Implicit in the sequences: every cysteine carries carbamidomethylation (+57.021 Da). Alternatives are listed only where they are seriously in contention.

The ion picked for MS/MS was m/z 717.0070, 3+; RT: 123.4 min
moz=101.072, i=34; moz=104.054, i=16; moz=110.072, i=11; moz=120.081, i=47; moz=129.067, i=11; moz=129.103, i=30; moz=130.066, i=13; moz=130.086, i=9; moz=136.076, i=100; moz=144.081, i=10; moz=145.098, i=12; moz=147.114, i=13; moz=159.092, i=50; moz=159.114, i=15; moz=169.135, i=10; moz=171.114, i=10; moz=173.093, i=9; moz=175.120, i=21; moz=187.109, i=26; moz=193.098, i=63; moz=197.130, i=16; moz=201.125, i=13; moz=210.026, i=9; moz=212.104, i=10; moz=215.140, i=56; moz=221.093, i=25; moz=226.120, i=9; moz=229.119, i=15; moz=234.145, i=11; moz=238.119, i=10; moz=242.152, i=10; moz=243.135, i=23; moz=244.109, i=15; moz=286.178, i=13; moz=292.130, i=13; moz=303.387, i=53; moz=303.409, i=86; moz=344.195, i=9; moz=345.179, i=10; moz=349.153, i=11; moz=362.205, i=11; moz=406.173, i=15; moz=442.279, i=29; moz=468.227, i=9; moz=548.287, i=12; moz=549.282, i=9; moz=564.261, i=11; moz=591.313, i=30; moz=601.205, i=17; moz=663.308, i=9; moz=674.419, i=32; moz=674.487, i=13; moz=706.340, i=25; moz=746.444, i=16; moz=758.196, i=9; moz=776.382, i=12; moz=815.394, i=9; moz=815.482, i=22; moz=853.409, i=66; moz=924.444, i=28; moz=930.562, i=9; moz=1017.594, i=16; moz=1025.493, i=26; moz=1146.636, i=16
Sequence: GYQGWLAGYQTAFDTQQSK
Confidence: secure
Other contenders: none found
Error: +3.7 ppm
Intensity explained: 50%
Taxon: Drosophila melanogaster
Precursor neutral mass: 2147.999 Da
Ion assignments:
| m/z | ion |
|---|---|
| 147.11 | y1 +K |
| 234.15 | y2 +S |
| 362.21 | y3 +Q |
| 591.31 | y5 +TQ |
| 706.34 | y6 +D |
| 853.41 | y7 +F |
| 924.44 | y8 +A |
| 1025.49 | y9 +T |
| 221.09 | b2 +GY |
| 349.15 | b3 +Q |
| 406.17 | b4 +G |
| 776.38 | b7 +WLA |
| 129.10 | y1-H2O |
| 130.09 | y1-NH3 |
| 344.20 | y3-H2O |
| 345.18 | y3-NH3 |
| 173.09 | y3-NH3++ |
| 815.39 | b8-H2O |
| 193.10 | a2 |
| 129.07 | internal-AG |
| 242.15 | internal-LAG |
| 244.11 | internal-GW |
| 292.13 | internal-YQ |
| 101.07 | imm. Q |
| 120.08 | imm. F |
| 136.08 | imm. Y |
| 159.09 | imm. W |

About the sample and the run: Sample source (organism): Drosophila melanogaster. The proteins were cleaved with trypsin. Fragmentation was carried out by HCD.